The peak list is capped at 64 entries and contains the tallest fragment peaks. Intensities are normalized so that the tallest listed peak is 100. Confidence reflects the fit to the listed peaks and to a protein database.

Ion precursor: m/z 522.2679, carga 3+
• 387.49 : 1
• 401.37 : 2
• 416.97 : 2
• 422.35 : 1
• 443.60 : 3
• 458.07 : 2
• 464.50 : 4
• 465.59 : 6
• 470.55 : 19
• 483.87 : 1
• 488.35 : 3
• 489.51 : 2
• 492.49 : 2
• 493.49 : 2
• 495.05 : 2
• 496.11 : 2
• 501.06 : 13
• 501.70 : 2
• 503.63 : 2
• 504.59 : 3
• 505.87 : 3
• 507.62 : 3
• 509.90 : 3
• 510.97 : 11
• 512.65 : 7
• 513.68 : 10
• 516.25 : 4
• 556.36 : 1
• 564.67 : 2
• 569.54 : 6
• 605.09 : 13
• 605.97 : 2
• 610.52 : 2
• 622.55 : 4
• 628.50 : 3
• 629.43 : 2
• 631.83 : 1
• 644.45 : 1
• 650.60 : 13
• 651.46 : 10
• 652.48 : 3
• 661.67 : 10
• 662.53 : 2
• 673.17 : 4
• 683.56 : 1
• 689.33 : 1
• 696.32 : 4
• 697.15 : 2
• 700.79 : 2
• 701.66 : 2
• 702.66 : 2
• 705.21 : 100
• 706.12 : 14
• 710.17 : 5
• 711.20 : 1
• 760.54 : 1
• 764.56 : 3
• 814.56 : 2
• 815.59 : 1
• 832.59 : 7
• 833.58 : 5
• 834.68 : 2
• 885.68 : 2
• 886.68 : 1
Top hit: GVSLAHHVLM(+15.99)NQDK
Assignment confidence: very strong
Mods: oxidation on M10 | Error: -0.6 ppm | Matched intensity: 49% | Bonds covered: 8 of 13 | Neutral mass: 1563.782 Da
Peaks accounted for: 764.56 y6; 501.06 y8++; 569.54 y9++; 605.09 y10++; 661.67 y11++; 705.21 y12++; 470.55 y12+++; 458.07 b9++; 710.17 b13++

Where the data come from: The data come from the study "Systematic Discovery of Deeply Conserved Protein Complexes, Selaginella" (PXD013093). Sample: Selaginella moellendorffii. Conditions of this sample: run type: fraction series; material: green tissue; extract: native protein extract, size exclusion chromatography; fraction: SEC fraction 23. The proteins were cleaved with trypsin. Spectrometer: Orbitrap Fusion Lumos. MS2 resolution: low (0.5 m/z tolerance).